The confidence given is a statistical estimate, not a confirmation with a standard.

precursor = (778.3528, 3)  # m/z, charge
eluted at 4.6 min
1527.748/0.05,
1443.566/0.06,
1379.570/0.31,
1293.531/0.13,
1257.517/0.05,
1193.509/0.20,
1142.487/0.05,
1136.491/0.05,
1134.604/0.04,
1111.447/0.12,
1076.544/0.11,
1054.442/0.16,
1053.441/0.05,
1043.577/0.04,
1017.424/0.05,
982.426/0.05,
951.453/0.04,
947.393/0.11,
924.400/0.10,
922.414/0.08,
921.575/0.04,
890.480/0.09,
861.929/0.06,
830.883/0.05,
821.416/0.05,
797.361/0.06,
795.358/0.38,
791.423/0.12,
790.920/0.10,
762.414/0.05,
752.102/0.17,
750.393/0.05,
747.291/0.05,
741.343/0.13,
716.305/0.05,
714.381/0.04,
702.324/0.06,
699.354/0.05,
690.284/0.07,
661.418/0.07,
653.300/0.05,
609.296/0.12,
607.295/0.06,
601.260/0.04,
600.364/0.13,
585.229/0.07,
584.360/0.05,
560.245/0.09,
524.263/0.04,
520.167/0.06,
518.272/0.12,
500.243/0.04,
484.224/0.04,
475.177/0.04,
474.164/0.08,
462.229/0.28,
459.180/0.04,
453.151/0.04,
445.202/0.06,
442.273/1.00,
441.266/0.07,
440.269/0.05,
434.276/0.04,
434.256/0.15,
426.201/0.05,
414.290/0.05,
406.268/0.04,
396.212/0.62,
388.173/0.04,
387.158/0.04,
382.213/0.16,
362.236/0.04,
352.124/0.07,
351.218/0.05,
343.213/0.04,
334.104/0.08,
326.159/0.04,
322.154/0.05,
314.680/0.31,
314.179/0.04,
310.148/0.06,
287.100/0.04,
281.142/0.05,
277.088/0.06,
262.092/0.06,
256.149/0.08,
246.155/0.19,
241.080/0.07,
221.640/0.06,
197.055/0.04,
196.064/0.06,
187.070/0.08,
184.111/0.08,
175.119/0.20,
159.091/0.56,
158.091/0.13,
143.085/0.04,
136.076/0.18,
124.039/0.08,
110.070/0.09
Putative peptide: [TMTpro]-HWYVGEGM[Oxidation]EEGEFSEAR
Confidence: 99%
Monoisotopic mass: 2332.0391 Da; Matched intensity: 54%; Precursor neutral mass: 2332.037 Da; Peptide ends: one end was not made by the enzyme
Identified fragments: b1 (442.273), b3^2 (396.212), imm. W (159.091), y7 (795.358), b2^2 (314.680), y13-CH4SO (1379.570), y4 (462.229), y1 (175.119), y11-CH4SO (1193.509), y2 (246.155), imm. Y (136.076), y1-NH3 (158.091), a2 (600.364), b3 (791.423), y5 (609.296), b6 (1076.544), y8 (924.400), b4 (890.480), imm. H (110.070), internal EGM[Oxidation] (334.104), internal GE (187.070), y13 (1443.566), y4-NH3 (445.202), b1^2 (221.640), y11 (1257.517), y9 (1053.441)

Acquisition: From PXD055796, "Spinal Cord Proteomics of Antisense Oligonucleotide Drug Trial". Taxonomy: Homo sapiens. Sample conditions: run type: fraction series; material: spinal cord tissue; extract: high-pH reversed-phase peptide fraction; fraction: 43. For digestion, trypsin was used. MS instrument: Orbitrap Astral | fragmentation: HCD.